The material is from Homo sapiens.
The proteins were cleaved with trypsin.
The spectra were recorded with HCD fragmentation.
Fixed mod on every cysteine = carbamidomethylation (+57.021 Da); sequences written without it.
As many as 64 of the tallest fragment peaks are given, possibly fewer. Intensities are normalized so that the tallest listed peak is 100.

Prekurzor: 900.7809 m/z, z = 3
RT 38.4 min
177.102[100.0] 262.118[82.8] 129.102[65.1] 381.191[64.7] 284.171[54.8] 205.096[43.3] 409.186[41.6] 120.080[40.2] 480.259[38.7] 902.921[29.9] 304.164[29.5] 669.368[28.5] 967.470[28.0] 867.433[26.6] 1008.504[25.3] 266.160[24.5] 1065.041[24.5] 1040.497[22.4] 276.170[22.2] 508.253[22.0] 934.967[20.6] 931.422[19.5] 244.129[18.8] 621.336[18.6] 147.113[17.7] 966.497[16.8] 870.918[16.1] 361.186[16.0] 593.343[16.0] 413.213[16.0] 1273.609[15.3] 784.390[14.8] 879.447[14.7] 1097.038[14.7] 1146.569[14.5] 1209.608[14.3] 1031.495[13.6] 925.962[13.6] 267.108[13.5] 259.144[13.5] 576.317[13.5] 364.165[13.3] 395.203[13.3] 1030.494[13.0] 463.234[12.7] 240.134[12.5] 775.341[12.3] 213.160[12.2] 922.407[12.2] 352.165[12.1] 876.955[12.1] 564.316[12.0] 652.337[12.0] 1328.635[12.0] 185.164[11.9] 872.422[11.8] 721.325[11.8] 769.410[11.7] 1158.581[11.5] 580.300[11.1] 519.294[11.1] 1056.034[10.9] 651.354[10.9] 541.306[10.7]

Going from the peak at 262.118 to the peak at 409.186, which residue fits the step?
It works out to 147.068, which fits phenylalanine (F) (residue mass 147.068).

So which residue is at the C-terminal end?
Lysine, written K.

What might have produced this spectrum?
GFGFVLFKESESVDKVM(ox)DQKEHK
Chance of being right: 99%

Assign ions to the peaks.
- Imm-F, 120.080
- y(1)-18, 129.102
- y(1), 147.113
- a(2), 177.102
- int VL-28, 185.164
- b(2), 205.096
- int VL, 213.160
- int DK, 244.129
- b(3), 262.118
- y(2)-18, 266.160
- int EH, 267.108
- int FK, 276.170
- y(2), 284.171
- int GFV, 304.164
- int FGF, 352.165
- a(4), 381.191
- y(3)-18, 395.203
- b(4), 409.186
- y(3), 413.213
- a(5), 480.259
- b(5), 508.253
- y(4), 541.306
- a(6), 593.343
- b(6), 621.336
- y(5)-18, 651.354
- y(5)-17, 652.337
- y(5), 669.368
- y(6), 784.390
- y(7)-64, 867.433
- y(15)-64^2+, 870.918
- b(16)-17^2+, 876.955
- parent-64^3+, 879.447
- y(15)^2+, 902.921
- y(7), 931.422
- y(8)-64, 966.497
- b(9)-17, 1008.504
- y(8), 1030.494
- y(17)-18^2+, 1031.495
- y(17)^2+, 1040.497
- y(18)-64^2+, 1065.041
- y(18)^2+, 1097.038
- y(19)^2+, 1146.569
- y(9), 1158.581
- y(10), 1273.609
- b(12), 1328.635

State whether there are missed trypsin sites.
Missed cleavages: 3; C-terminal to K8, K15 and K20.

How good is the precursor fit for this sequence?
theoretical_mz=900.7828; error=-2.1 ppm.